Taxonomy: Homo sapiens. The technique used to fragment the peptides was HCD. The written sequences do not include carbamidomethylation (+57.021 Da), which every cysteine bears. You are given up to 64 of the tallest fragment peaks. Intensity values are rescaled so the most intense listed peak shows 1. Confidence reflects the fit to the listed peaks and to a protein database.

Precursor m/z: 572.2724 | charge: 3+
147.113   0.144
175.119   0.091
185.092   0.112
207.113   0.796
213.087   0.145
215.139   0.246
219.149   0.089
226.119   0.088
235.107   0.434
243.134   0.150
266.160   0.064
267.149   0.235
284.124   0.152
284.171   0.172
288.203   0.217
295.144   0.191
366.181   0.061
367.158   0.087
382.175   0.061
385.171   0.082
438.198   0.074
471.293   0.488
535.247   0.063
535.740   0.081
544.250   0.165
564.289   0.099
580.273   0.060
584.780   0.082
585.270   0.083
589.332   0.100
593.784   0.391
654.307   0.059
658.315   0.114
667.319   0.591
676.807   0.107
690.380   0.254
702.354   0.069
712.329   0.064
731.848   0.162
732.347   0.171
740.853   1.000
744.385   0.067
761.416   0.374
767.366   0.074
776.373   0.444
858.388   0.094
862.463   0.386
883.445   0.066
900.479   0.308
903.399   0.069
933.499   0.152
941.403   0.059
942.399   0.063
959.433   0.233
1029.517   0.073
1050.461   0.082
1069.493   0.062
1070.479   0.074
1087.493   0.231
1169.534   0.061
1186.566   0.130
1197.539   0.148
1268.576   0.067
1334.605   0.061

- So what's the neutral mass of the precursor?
  From (m/z − 1.00728) × 3 we get 1713.795 Da.

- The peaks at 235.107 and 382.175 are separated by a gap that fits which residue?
  Spacing 147.068 -> phenylalanine (F), residue mass 147.068.

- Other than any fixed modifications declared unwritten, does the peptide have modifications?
  No, nothing to report.

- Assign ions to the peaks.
  y1 +K	147.113
y2 +H	284.171
y3++ +E	207.113
y6 +CRE	858.388
y7 +T	959.433
y8 +Q	1087.493
y8++	544.250
y9 +V	1186.566
y9++	593.784
y10++ +F	667.319
y11++ +F	740.853
y12++ +A	776.373
b2 +YA	235.107
b3 +F	382.175
y2-H2O	266.160
y8-H2O	1069.493
y8-H2O++	535.247
y8-NH3++	535.740
y9-NH3	1169.534
y9-H2O++	584.780
y9-NH3++	585.270
y10-H2O++	658.315
y11-H2O++	731.848
y12-H2O++	767.366
int(FF-CO)	267.149
int(FF)	295.144
int(AFF)	366.181
y11-H2O++ isotope	732.347

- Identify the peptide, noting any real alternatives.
  YAFFVQTCREEHK
Confidence: very high, 99%

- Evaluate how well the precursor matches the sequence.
  The deviation from the calculated m/z of 572.2717 is +1.2 ppm.

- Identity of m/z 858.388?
  Assignment for m/z 858.388: y6, i.e. the last 6 residues (CREEHK), charge 1+.

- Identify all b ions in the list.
  b2 and b3.

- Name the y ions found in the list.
  y1, y2, y3, y6, y7, y8, y9, y10, y11 and y12.